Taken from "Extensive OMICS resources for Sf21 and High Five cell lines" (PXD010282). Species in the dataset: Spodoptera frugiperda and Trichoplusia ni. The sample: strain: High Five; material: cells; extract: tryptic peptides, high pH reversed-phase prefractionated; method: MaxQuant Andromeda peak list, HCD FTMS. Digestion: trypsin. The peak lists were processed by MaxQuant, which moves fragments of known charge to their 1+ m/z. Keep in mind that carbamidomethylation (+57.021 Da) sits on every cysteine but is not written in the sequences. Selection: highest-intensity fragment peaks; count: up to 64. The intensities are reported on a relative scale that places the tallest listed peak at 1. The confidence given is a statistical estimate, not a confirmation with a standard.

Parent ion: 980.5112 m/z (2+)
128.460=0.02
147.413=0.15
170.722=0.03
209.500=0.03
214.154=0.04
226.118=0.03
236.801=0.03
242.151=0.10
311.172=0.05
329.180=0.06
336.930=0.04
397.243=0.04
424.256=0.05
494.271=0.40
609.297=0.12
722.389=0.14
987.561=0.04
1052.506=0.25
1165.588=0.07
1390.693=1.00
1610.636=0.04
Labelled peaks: 494.27 [y4]; 609.30 [y5 +N(+0.98)]; 722.39 [y6 +L]; 1052.51 [y10]; 1165.59 [y11 +L]; 1390.69 [y13 +PQ]; 242.15 [b2 +QL]; 329.18 [b3 +S]; 311.17 [b3-H2O]; 424.26 [b4-H2O]; 214.15 [a2]; 226.12 [int QP]
First choice: QLSLQPQLGSADLN(+0.98)ATFR (probable)
Chemical formula: C85H138N24O29; Intensity explained: 85%